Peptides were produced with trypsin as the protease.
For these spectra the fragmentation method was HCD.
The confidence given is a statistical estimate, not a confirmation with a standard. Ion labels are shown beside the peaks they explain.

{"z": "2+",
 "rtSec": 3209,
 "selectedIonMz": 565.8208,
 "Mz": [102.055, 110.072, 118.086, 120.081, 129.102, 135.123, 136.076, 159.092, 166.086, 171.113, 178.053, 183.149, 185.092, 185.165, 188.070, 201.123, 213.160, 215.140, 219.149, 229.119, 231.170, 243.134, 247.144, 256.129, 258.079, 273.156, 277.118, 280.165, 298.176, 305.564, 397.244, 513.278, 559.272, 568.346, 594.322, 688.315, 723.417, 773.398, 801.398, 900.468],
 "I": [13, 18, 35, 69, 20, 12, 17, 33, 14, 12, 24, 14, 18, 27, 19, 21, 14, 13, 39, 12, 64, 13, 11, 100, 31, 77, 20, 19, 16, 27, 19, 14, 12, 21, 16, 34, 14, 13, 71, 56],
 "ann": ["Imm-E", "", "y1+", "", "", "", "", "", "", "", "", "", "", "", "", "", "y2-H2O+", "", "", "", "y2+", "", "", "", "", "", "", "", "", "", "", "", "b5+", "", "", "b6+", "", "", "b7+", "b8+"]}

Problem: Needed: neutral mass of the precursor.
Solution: It comes to 1129.627 Da, via (m/z − 1.00728) × 2.

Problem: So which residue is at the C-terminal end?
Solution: It is valine (V).

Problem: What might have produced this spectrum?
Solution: {"KSDIDEIVLV": "firm, 99%"}

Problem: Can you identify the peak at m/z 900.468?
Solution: That's b8+ at m/z 900.468, in other words the first 8 residues (KSDIDEIV), charge 1+.

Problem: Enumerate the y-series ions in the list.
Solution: y1 and y2.